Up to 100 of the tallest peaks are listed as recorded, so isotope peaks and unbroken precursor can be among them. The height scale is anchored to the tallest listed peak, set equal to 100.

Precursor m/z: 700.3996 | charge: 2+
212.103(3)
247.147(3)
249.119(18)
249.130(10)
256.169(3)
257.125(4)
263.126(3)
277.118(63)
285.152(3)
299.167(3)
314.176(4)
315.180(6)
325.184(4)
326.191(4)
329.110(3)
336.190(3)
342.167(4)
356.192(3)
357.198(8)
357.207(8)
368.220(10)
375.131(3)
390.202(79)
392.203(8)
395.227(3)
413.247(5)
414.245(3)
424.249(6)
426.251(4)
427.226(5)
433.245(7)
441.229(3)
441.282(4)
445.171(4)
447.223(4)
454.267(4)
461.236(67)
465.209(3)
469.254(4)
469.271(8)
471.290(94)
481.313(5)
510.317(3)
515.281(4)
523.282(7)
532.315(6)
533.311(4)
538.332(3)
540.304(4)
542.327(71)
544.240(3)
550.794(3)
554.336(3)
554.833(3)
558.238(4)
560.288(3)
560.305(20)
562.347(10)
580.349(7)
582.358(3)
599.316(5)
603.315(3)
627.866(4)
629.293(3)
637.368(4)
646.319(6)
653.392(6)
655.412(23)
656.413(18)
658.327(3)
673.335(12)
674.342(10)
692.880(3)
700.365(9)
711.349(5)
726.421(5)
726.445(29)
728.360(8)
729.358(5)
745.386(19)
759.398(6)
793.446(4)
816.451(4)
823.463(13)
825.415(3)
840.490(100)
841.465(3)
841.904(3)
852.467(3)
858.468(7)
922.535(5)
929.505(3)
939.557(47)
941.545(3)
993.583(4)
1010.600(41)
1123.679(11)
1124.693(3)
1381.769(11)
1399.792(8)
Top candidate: FELAVNALAPNIK (confidence 99%)
Modified residues: none
Precursor mass error: -1.8 ppm
Backbone bonds with an ion: 8 of 12
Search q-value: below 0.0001
Species: Akkermansia muciniphila
Neutral mass: 1398.785 Da
Fragment matches:
- PN internal, 212.103
- a2, 249.119
- b2, 277.118
- AVN internal, 285.152
- PNI internal, 325.184
- AVNA internal, 356.192
- b3, 390.202
- a4, 433.245
- y4-NH3, 454.267
- b4, 461.236
- y4, 471.290
- a5, 532.315
- y5, 542.327
- b5, 560.305
- y11^2+, 562.347
- y6, 655.412
- y6 M+1, 656.413
- y7, 726.445
- b7-NH3, 728.360
- b7-NH3 M+1, 729.358
- b7, 745.386
- y8-NH3, 823.463
- y8, 840.490
- b8, 858.468
- y9-NH3, 922.535
- b9, 929.505
- y9, 939.557
- y10, 1010.600
- y11, 1123.679
- precursor, 1399.792

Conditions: The sample comes from Akkermansia muciniphila ATCC BAA-835. Experimental condition: strain: ATCC BAA-835; treatment: monoculture; medium: BHI base medium; material: cell pellet; time: 24 h. Protease used: trypsin. Data were collected on timsTOF Pro.